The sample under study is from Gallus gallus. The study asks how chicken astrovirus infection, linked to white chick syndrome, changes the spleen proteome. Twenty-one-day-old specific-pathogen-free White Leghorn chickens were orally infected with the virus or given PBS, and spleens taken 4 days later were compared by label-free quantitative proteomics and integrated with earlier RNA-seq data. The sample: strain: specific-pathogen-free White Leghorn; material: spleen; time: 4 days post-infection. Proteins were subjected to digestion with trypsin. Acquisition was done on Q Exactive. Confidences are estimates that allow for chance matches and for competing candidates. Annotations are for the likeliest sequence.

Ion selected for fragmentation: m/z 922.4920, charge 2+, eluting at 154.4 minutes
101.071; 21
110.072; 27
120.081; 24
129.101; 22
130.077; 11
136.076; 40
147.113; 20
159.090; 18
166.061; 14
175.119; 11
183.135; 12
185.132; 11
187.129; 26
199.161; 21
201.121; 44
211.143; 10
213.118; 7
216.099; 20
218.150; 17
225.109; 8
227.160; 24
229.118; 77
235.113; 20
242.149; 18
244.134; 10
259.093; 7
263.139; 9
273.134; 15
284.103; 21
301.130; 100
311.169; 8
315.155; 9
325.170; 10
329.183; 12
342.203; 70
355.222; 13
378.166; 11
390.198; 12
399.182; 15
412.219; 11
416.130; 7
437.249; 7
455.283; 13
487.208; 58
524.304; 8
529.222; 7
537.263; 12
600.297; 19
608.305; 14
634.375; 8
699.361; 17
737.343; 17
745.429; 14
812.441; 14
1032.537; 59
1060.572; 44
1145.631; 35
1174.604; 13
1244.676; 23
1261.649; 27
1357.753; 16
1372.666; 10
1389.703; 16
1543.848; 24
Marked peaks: 147.113: y1 | 634.375: y6 | 1032.537: y9 | 1145.631: y10 | 1244.676: y11 | 1543.848: y13 | 301.130: b2 | 487.208: b3 | 600.297: b4 | 699.361: b5 | 812.441: b6 | 129.101: y1-H2O | 273.134: a2 | 110.072: imm(H) | 136.076: imm(Y) | 159.090: imm(W)
First choice: YHWLVLPWDSISSLK
Confidence in the match: firm
Chemical formula: C90H130N20O22
Calculated mass: 1842.9669 Da
Organism: Gallus gallus
Observed mass: 1842.969 Da
Order not fixed by the main ion series: Y1-H2, P7-D9, S10-L14